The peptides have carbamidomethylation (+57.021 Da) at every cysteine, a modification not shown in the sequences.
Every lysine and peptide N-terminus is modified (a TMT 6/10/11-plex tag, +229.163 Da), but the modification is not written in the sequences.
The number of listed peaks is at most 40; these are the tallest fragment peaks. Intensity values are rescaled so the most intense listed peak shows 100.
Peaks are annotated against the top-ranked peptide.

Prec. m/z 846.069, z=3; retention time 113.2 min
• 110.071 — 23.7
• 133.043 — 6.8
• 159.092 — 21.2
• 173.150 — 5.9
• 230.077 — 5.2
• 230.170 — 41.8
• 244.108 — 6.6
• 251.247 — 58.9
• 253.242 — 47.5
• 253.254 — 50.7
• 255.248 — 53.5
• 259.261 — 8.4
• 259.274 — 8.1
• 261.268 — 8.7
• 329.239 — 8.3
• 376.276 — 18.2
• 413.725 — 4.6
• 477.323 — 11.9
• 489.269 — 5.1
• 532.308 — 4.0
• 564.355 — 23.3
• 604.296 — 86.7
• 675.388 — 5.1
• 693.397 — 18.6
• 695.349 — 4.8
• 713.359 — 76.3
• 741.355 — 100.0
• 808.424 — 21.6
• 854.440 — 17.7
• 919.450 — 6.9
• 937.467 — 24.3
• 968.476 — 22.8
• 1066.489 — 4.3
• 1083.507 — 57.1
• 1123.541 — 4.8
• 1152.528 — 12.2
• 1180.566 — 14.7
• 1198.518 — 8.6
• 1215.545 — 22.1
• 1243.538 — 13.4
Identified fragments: 110.071 immonium H; 133.043 immonium C(cam); 159.092 immonium W; 230.077 int. ND; 230.170 tag ion; 244.108 int. GW; 329.239 b1; 376.276 y1; 477.323 y2; 489.269 b2; 564.355 y3; 604.296 b3; 675.388 y4-H2O; 693.397 y4; 713.359 a4; 741.355 b4; 808.424 y5; 854.440 b5; 919.450 y6-H2O; 937.467 y6; 968.476 b6; 1066.489 b7-NH3; 1083.507 b7; 1123.541 y7; 1180.566 y8; 1215.545 a8; 1243.538 b8
Candidates, best first:
#1 VCDHLNDCLGWEDESTK, 99%
Modified residues: only the fixed ones
Formula: C101[13C]8H168N26[15N]2O37S2
Monoisotopic mass: 2535.1776 Da
Intensity explained: 71%
Backbone bonds with an ion: 16 of 16
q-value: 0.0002

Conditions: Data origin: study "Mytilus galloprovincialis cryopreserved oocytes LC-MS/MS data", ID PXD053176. The sample material stems from Mytilus galloprovincialis. The digest was prepared with trypsin. What were the spectra measured on? LTQ Orbitrap Elite.